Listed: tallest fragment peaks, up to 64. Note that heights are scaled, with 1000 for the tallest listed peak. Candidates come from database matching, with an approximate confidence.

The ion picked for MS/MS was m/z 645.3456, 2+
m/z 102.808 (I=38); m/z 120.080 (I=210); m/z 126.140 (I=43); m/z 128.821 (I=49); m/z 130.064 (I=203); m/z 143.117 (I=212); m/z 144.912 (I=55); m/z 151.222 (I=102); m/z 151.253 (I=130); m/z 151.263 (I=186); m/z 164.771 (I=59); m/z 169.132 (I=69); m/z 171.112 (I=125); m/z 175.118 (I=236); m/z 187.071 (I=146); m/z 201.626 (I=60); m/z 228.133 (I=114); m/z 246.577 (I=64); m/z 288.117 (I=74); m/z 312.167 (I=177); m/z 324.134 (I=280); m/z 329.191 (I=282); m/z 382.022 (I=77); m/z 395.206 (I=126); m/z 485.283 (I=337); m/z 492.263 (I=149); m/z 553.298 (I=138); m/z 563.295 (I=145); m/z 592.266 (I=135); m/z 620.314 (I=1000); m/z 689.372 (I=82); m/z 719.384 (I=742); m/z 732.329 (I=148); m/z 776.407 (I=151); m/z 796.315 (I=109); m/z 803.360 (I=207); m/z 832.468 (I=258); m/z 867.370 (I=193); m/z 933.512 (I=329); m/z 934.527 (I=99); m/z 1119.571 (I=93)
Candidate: GLGETLVGAYPGR (0.99)
Elemental formula: C57H92N16O18
Monoisotopic mass: 1288.6776 Da
Cleavages seen: 10 of 12
Assigned peaks: {"a2": 143.117, "b2": 171.112, "y1": 175.118, "internal-GE": 187.071, "b3": 228.133, "internal-GET": 288.117, "y3-NH3": 312.167, "y3": 329.191, "y4": 492.263, "b6-H2O": 553.298, "y5": 563.295, "y6": 620.314, "y7": 719.384, "y8": 832.468, "y9": 933.512, "y11": 1119.571}

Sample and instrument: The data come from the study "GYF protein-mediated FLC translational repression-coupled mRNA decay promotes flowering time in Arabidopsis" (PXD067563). The sample material stems from Arabidopsis thaliana. The sample: material: seedlings; time: 1 week old; genotype: wild type; treatment: GFP-Trap pull-down; extract: GFP-Trap immunoprecipitate, on-bead digest. Proteins were cut into peptides with trypsin. Which instrument and fragmentation? Orbitrap Eclipse and HCD.